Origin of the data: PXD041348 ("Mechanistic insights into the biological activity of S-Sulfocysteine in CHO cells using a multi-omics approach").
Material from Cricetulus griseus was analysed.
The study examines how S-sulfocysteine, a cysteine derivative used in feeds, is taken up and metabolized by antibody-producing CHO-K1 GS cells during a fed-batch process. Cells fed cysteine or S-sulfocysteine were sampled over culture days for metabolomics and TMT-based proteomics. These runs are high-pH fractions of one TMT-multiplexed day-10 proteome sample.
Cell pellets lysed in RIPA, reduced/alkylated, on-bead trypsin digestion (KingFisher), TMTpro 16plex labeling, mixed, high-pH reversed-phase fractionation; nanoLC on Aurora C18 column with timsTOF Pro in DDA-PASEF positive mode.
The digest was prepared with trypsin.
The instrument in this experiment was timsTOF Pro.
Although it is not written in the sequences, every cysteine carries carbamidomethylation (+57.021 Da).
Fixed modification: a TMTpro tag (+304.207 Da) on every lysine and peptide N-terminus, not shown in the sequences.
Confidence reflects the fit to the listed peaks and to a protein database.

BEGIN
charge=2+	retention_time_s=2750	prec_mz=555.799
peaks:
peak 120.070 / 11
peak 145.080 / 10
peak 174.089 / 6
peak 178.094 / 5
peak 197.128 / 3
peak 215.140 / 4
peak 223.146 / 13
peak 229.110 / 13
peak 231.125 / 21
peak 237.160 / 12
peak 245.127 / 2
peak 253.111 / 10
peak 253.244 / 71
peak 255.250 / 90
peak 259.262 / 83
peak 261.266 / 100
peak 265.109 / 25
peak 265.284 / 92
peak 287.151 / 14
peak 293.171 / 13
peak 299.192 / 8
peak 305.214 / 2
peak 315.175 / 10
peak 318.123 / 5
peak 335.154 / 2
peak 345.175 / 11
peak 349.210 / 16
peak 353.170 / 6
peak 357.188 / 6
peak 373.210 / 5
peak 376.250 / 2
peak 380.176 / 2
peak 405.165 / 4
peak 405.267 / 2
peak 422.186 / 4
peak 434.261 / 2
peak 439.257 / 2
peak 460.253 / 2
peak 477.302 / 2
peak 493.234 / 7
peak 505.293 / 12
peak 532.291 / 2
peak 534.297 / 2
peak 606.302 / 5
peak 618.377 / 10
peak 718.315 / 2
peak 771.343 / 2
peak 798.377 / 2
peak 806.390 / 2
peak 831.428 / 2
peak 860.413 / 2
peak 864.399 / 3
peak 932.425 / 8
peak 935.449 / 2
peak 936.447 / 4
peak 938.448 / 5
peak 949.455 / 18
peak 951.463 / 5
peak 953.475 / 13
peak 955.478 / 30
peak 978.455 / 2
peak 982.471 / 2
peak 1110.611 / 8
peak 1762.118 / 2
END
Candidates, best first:
- AELASCR	90%
Molecular formula: C39[13C]7H80N12[15N]2O15S
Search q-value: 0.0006
Measured neutral mass: 1109.583 Da
Explained peaks: 305.214 tag ion; 318.123 y2-NH3; 376.250 b1; 422.186 y3; 477.302 a2; 505.293 b2; 606.302 y5; 618.377 b3; 718.315 y6-NH3